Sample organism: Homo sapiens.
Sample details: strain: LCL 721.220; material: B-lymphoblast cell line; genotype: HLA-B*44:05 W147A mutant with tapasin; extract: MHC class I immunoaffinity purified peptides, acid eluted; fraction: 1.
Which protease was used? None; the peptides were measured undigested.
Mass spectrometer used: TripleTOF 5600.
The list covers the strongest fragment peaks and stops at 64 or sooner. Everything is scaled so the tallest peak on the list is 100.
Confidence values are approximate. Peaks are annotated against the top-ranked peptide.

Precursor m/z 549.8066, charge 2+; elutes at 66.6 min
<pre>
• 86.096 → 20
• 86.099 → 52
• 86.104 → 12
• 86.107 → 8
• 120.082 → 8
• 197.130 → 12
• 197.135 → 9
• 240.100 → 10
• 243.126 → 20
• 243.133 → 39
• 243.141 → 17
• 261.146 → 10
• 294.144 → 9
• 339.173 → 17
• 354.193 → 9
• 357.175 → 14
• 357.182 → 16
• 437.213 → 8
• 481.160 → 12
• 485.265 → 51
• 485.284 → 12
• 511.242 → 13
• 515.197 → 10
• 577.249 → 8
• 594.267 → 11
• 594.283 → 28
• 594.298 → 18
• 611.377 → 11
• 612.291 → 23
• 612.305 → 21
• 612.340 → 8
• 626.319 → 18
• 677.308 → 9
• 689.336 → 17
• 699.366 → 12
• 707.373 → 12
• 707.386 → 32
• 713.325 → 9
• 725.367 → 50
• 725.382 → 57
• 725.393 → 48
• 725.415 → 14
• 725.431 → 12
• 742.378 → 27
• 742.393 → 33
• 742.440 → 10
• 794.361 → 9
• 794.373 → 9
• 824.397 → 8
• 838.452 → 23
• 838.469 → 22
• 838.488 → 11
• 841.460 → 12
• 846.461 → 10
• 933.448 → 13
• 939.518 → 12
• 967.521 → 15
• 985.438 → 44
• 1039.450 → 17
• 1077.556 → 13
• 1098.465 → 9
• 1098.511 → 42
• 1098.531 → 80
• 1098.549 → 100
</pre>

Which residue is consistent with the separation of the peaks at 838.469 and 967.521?
The residue matching the gap of 129.052 is glutamate (E), residue mass 129.043.

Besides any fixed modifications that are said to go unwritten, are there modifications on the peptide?
No modifications to list.

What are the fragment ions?
725.382 = b(7)+; 243.133 = y(2)-H2O+; 594.283 = b(6)-H2O+; 838.469 = b(8)+; 612.305 = b(6)+; 86.096 = L/I immonium; 339.173 = b(3)-H2O+; 967.521 = b(9)+; 357.175 = b(3)+; 939.518 = a(9)+; 707.373 = b(7)-H2O+; 742.440 = y(7)+; 261.146 = y(2)+; 240.100 = b(2)-H2O+; 437.213 = b(4)-NH3+

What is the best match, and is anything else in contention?
QEVPASLLEL
ID confidence: confident

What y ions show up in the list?
y2 and y7.

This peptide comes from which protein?
Leucine-rich repeat-containing protein 58 (LRRC58, Q96CX6), residues 133 to 142.

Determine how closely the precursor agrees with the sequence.
Taking 549.8057 as the calculated m/z, the error equals +1.6 ppm.